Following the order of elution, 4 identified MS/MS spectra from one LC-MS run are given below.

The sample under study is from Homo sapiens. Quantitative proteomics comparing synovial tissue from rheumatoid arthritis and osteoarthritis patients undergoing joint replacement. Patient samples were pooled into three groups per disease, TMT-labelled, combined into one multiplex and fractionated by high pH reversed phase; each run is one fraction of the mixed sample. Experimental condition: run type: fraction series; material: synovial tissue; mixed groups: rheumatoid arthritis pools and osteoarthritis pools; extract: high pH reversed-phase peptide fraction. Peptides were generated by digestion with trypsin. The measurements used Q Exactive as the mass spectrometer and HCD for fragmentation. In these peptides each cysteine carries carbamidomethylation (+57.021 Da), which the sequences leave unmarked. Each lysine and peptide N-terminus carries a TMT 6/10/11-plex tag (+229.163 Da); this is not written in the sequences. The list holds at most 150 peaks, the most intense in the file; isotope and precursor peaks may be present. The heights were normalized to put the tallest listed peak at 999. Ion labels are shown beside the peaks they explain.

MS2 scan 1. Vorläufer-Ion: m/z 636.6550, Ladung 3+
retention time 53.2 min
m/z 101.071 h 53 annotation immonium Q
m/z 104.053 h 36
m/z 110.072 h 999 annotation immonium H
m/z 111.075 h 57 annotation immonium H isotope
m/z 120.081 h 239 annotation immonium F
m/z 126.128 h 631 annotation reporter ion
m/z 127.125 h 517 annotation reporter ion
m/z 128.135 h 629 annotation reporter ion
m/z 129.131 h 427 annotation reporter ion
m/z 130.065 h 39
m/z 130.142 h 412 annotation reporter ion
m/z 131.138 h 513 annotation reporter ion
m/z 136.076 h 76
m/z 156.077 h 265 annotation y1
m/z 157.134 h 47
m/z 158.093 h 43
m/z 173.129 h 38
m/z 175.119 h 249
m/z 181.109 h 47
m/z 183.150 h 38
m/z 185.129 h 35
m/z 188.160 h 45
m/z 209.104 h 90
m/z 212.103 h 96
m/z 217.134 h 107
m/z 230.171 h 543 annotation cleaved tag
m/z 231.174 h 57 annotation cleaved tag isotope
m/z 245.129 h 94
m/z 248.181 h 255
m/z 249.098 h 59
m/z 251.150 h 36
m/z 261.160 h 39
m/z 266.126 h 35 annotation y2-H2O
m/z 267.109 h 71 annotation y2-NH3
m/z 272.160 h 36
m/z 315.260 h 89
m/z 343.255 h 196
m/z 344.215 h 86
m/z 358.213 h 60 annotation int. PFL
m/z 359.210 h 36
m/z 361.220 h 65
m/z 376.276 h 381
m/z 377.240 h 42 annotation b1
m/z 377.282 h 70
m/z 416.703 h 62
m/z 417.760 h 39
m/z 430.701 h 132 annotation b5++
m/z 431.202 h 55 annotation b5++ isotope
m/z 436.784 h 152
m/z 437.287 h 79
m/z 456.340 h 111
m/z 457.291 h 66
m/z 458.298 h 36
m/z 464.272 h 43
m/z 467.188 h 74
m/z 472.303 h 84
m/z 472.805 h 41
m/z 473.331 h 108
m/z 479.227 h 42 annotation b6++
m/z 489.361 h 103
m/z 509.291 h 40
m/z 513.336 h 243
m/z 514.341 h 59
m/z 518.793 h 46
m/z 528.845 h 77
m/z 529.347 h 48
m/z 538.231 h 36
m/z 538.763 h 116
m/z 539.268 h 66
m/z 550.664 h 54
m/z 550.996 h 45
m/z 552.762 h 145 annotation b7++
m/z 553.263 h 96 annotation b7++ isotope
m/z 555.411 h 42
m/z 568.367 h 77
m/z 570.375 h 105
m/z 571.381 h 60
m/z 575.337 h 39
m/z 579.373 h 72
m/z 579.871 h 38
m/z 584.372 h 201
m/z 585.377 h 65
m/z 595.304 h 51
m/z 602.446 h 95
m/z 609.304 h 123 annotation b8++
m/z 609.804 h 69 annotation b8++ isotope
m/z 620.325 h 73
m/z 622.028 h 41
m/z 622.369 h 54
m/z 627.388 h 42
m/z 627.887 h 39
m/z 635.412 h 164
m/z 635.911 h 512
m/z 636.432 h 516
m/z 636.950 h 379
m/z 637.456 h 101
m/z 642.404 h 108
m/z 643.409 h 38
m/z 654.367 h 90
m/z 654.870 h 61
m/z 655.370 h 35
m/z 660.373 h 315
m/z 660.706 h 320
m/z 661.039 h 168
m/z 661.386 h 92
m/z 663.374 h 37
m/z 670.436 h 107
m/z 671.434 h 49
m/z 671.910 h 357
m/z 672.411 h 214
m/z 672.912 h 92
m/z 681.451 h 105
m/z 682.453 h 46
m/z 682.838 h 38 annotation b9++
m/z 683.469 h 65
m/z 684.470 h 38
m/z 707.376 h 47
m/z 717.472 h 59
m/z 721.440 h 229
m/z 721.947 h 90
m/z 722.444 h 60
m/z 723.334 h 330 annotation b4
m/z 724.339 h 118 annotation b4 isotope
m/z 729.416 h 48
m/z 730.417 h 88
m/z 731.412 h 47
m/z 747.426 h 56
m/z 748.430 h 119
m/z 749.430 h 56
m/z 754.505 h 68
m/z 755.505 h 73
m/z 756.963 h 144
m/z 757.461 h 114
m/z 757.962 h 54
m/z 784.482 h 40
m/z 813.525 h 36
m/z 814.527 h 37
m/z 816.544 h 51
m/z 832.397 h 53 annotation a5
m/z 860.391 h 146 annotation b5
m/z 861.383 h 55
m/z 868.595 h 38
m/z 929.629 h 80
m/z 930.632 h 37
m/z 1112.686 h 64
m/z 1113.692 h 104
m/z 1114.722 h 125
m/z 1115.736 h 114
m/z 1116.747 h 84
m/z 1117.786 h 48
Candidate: FCADHPFLFFIQH (prob. 0.99)
Monoisotopic mass: 1906.9392 Da
Intensity explained: 37%
Source protein: Serpin B6 (SERPINB6, P35237)
Taxon: Homo sapiens
Precursor neutral mass: 1906.943 Da

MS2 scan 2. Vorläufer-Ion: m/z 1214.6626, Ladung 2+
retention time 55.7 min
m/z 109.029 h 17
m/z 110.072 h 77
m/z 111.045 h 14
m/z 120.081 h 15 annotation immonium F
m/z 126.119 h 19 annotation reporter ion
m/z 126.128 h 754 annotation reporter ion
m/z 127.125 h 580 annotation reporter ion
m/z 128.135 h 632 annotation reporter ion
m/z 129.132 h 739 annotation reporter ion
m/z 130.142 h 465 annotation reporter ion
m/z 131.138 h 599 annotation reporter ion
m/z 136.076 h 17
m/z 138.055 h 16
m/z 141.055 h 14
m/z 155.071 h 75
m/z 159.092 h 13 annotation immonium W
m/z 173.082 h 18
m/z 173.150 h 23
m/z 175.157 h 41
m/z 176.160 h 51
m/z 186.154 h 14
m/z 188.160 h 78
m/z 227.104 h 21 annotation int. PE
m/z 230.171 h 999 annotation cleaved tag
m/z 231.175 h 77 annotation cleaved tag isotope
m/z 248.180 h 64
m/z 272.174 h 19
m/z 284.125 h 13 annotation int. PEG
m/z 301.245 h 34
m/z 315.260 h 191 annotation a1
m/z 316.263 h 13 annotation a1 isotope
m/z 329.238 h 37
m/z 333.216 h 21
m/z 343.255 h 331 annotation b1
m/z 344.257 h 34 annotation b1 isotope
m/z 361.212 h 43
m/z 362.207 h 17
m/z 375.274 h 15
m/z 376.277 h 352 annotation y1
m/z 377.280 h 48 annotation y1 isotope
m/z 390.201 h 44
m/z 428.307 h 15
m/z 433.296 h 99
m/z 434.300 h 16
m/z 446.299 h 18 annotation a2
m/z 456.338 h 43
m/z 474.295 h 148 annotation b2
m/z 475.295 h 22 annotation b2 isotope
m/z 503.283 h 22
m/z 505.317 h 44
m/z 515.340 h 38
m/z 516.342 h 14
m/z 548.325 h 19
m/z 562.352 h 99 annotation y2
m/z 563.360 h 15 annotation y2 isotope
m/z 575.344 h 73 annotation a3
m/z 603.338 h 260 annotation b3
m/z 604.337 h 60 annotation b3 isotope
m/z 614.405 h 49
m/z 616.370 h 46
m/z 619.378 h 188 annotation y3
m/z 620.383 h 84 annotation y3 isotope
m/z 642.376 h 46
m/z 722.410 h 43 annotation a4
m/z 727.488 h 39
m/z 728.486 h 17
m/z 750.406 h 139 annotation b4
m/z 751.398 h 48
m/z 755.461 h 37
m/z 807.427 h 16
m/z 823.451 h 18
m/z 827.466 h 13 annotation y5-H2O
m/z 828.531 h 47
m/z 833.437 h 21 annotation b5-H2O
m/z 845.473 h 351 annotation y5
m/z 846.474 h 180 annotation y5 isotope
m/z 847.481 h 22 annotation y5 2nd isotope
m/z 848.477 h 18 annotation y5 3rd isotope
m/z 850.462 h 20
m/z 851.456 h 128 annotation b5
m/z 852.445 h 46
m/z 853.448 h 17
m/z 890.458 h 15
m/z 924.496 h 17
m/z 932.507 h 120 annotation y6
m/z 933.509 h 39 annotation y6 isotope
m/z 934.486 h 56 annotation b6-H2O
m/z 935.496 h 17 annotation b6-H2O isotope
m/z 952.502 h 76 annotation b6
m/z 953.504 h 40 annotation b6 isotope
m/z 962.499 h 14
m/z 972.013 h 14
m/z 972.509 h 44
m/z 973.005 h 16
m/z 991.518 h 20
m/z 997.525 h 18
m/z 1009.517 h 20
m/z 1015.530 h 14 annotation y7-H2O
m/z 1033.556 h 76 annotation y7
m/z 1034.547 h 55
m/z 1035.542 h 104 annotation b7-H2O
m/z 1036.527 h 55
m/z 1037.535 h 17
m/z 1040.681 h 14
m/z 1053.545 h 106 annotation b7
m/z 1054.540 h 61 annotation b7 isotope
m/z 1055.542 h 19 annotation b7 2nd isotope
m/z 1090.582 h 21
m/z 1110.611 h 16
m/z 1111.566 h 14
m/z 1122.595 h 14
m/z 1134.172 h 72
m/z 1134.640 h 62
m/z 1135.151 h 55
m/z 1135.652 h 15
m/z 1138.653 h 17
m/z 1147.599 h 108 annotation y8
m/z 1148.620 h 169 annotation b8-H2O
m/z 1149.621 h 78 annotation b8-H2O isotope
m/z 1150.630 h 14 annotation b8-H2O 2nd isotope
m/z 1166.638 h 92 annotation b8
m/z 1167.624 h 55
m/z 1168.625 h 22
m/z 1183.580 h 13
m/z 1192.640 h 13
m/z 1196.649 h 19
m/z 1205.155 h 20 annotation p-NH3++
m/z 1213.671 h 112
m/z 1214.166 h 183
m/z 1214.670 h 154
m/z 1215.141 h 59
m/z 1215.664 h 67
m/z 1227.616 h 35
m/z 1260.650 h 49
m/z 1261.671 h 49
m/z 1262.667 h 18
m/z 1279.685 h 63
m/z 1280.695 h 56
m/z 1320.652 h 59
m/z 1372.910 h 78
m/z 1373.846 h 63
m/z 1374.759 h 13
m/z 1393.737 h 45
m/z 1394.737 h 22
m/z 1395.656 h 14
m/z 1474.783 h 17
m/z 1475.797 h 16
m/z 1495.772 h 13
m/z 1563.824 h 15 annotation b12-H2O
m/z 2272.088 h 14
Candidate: IMEFTTTLLNTSPEGWK via the M+2 peak (prob. 0.99)
Monoisotopic mass: 2425.2969 Da
Intensity explained: 72%
Source protein: DNA-dependent protein kinase catalytic subunit (PRKDC, P78527)
Taxon: Homo sapiens
Precursor neutral mass: 2427.311 Da (M+2 peak)

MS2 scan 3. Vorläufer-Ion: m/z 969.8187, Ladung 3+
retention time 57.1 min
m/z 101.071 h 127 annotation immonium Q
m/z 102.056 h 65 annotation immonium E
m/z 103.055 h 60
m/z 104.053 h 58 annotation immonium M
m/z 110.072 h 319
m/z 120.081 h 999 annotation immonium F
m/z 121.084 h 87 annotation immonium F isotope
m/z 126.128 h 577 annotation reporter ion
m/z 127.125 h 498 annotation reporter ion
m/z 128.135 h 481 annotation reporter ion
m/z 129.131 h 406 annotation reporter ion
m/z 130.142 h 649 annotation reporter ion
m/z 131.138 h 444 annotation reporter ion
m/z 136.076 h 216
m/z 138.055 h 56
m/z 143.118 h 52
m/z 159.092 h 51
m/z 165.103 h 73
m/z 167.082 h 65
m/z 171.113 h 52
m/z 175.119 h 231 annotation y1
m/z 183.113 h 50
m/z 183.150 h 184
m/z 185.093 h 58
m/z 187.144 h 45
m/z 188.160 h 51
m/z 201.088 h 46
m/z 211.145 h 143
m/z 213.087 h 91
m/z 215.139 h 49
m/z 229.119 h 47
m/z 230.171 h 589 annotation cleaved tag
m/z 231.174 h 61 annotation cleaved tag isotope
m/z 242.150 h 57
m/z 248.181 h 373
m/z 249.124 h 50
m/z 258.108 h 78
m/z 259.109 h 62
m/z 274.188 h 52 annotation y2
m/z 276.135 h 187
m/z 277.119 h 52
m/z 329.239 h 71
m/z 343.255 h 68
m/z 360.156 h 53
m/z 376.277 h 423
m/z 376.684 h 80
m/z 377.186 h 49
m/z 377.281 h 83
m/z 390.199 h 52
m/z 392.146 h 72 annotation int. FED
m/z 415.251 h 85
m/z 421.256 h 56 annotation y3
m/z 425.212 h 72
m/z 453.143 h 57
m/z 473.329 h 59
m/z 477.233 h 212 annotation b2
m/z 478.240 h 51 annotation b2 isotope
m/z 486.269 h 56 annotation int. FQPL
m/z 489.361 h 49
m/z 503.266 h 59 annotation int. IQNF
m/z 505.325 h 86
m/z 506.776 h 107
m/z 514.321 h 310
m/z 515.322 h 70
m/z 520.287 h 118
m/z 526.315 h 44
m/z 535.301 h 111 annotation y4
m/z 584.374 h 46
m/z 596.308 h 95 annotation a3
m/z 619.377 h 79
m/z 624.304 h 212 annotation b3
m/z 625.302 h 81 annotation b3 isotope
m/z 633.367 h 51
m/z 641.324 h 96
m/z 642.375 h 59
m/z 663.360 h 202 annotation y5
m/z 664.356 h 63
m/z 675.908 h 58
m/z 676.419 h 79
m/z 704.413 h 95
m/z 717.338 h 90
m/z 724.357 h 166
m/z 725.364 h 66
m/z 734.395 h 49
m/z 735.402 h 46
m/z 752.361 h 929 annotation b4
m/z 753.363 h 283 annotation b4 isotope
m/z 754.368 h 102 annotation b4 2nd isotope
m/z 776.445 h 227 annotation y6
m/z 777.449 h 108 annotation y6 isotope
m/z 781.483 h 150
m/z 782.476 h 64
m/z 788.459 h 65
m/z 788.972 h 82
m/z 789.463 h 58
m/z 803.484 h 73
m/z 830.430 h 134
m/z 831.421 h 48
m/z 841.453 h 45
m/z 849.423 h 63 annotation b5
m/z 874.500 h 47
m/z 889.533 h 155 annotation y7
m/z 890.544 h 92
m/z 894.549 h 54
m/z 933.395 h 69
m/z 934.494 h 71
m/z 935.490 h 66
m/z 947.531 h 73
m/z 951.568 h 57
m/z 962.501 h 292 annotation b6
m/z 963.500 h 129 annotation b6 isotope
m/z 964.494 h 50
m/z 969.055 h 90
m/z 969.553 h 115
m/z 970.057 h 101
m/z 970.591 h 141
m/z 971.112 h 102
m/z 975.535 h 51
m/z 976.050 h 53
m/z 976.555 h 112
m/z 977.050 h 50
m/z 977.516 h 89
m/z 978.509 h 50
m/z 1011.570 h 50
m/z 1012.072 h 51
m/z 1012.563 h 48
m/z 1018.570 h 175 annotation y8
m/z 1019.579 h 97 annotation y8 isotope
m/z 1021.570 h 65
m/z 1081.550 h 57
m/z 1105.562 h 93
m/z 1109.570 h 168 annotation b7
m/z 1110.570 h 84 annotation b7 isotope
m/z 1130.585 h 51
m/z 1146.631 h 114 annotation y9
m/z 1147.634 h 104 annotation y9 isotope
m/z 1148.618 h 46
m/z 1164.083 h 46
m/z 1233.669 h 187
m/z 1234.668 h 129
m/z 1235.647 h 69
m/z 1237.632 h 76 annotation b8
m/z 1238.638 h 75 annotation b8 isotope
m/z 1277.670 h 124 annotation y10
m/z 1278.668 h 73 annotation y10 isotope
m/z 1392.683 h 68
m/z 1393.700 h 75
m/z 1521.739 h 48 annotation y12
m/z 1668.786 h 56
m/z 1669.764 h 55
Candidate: SCFQPLFQFEDMQEIIQNFVR via the M+2 peak (prob. 0.99)
Monoisotopic mass: 2904.4142 Da
Intensity explained: 53%
Source protein: Protein NDRG2 (NDRG2, Q9UN36)
Taxon: Homo sapiens
Precursor neutral mass: 2906.434 Da (M+2 peak)

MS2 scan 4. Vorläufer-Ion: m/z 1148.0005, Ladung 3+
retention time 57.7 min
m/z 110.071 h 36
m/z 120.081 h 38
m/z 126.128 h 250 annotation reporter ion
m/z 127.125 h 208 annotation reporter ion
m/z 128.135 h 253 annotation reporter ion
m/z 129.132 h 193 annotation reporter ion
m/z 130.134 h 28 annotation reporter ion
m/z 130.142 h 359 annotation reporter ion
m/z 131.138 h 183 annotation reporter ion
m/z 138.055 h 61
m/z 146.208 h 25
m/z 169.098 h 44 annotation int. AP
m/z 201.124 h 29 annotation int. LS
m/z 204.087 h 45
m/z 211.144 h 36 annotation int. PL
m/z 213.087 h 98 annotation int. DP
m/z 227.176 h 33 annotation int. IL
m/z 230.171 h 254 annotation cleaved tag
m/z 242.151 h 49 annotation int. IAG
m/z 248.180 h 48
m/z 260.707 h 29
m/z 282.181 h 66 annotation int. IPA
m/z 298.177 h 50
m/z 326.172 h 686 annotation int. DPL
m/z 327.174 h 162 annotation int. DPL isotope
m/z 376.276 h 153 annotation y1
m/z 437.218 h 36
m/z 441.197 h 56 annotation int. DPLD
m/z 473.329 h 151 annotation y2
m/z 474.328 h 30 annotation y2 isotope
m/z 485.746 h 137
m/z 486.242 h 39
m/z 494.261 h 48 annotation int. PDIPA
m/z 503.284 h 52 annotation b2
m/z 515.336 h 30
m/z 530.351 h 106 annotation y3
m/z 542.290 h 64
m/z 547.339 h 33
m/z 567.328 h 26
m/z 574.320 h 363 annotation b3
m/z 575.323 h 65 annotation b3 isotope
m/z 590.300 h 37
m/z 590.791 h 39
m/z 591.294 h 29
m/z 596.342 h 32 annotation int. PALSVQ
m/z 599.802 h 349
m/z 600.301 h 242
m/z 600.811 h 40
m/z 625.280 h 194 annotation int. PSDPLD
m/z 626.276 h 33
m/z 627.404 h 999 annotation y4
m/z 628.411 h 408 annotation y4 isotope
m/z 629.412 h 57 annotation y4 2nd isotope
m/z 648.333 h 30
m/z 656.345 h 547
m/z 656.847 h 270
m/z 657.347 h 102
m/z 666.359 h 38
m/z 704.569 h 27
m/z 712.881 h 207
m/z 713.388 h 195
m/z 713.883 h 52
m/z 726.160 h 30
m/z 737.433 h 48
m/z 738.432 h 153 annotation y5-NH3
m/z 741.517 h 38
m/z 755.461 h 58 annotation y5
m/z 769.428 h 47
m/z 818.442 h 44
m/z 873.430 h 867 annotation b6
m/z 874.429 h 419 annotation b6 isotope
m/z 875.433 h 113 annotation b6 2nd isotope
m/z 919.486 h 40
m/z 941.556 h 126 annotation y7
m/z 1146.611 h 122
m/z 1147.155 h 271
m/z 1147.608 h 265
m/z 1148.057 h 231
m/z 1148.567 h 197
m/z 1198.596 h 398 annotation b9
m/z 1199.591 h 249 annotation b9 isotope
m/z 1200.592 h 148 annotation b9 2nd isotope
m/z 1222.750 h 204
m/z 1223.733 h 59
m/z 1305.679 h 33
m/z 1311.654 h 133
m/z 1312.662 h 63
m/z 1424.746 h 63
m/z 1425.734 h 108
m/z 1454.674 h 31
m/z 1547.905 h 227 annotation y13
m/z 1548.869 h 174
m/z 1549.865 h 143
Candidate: WSAPSDPLDILIAGLIPDIPALSVQPGPK via the M+3 peak (prob. 0.99)
Monoisotopic mass: 3437.9580 Da
Intensity explained: 61%
Source protein: Leukocyte immunoglobulin-like receptor subfamily B member 5 (LILRB5, O75023)
Taxon: Homo sapiens
Precursor neutral mass: 3440.980 Da (M+3 peak)